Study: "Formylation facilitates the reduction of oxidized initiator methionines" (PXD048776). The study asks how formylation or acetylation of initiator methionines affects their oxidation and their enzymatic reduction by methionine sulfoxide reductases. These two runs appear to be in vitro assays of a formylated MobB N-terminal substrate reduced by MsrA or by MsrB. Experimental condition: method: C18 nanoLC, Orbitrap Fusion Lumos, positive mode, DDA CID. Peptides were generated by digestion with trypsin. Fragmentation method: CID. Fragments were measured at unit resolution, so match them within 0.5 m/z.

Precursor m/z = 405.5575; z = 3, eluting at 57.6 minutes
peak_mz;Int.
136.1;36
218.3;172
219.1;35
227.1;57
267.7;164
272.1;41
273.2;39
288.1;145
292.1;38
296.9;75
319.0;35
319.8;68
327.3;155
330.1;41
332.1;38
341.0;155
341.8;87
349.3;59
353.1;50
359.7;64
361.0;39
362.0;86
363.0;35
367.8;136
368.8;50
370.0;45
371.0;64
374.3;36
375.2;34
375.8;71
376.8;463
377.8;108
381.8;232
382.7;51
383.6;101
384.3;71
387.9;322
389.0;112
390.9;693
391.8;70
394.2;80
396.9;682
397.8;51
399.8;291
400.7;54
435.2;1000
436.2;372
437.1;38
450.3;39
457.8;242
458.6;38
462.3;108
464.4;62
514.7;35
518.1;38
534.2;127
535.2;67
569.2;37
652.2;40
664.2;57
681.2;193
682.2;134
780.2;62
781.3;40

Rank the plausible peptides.
YKPEYVFIR 99%

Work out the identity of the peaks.
y2+ 288.1
y3+ 435.2
y3++ 218.3
y4+ 534.2
y4++ 267.7
y7++ 462.3
b2+ 292.1
b4+ 518.1
b5+ 681.2
b5++ 341.0
b6+ 780.2
b6++ 390.9
b6-H2O++ 381.8
prec-H2O+++ 399.8
y3+ isotope 436.2
b6+ isotope 781.3

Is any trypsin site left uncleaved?
It has none.

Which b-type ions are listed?
b2, b4, b5 and b6.

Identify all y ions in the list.
y2, y3, y4 and y7.

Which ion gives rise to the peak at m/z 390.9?
For m/z 390.9, the assignment is b6++: the first 6 residues (YKPEYV), charge 2+.